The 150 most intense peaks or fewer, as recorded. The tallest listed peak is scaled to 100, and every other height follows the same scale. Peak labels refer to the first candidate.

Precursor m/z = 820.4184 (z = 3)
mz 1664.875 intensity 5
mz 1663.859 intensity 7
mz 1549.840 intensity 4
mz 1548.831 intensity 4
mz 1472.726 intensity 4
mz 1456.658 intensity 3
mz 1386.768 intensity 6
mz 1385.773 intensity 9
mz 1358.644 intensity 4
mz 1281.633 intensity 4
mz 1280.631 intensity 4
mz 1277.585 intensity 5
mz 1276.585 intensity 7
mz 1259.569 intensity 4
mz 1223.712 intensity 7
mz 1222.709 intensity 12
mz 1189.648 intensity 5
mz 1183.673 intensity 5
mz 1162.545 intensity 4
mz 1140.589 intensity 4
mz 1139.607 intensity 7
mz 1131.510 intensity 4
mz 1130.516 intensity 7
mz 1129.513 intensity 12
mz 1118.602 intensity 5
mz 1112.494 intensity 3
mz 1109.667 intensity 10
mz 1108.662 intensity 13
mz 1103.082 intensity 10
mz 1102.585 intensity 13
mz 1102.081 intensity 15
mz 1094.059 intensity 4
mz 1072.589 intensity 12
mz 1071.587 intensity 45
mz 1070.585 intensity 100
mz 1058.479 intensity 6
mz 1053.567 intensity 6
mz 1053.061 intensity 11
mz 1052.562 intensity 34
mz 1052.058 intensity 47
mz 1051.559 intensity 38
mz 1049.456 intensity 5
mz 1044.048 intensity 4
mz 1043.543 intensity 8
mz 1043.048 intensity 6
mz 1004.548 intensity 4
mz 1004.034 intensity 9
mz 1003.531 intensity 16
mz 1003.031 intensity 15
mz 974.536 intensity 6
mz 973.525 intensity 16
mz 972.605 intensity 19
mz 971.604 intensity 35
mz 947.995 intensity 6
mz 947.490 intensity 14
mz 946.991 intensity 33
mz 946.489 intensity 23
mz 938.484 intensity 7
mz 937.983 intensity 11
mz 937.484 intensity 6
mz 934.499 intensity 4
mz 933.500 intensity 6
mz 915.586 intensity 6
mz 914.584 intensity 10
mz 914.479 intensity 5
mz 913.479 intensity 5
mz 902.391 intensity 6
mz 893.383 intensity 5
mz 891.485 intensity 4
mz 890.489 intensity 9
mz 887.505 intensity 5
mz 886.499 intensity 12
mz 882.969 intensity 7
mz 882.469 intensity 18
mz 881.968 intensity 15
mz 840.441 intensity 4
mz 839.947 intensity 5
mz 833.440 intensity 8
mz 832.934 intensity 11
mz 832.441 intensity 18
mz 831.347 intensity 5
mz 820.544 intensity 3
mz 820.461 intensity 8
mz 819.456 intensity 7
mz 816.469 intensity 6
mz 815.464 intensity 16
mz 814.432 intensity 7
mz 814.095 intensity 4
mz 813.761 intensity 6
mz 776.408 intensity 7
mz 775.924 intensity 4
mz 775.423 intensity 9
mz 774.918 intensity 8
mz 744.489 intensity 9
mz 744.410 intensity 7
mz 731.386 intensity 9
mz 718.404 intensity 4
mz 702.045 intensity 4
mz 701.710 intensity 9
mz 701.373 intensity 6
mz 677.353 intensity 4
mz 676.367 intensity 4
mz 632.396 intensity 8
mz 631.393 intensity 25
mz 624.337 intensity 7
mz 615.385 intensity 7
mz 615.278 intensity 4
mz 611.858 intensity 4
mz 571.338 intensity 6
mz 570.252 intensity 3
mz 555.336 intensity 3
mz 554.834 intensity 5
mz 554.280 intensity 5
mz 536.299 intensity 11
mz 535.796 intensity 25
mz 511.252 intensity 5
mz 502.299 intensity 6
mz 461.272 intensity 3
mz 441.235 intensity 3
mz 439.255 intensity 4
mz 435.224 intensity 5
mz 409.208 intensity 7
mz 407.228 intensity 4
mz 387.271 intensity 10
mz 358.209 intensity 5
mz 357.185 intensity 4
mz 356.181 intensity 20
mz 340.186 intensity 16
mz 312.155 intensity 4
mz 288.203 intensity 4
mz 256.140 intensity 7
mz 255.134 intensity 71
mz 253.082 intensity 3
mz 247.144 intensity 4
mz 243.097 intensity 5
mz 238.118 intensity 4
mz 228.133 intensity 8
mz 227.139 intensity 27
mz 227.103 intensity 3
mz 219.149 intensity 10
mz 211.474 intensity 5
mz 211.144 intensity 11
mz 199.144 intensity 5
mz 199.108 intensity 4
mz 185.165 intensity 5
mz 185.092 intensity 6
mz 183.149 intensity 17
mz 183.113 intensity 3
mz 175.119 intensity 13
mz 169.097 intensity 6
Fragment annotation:
m/z 175.119: y1
m/z 228.133: b2
m/z 288.203: y2
m/z 387.271: y3
m/z 502.299: y4
m/z 511.252: b5
m/z 535.796: y10++
m/z 536.299: y10++ isotope
m/z 615.278: int. PDALW[Dioxidation]
m/z 615.385: y5
m/z 624.337: b6
m/z 815.464: y7
m/z 816.469: y7 isotope
m/z 886.499: y8
m/z 887.505: y8 isotope
m/z 973.525: y9
m/z 974.536: y9 isotope
m/z 1058.479: b9
m/z 1070.585: y10
m/z 1071.587: y10 isotope
m/z 1072.589: y10 2nd isotope
m/z 1112.494: b10-NH3
m/z 1129.513: b10
m/z 1130.516: b10 isotope
m/z 1131.510: b10 2nd isotope
m/z 1183.673: y11
m/z 1259.569: b11-NH3
m/z 1276.585: b11
m/z 1277.585: b11 isotope
Peptide candidates:
  INPDALW[Dioxidation]TDAFLPSAAELDVLR, 85%
Modifications: dioxidation on W7 | Molecular formula: C111H171N27O36 | Mass error: -1.9 ppm | Explained intensity: 25% | Bonds covered: 15 of 21 | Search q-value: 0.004 | Stretches of unproven order: I1-N2, P3-A5, W7-D9, A16-E17

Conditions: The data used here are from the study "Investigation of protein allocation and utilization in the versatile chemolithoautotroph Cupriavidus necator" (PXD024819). The sample analysed here came from Cupriavidus necator H16. Conditions of this sample: strain: H16 (DSM 428); genome: GCA_000009285.2; material: whole cells; setting: chemostat steady state; medium: minimal medium, ammonium limitation (fructose carbon source); dilution rate: 0.25 per hour. The proteins underwent trypsin digestion. Fragment spectra were generated by HCD and measured on Q Exactive HF.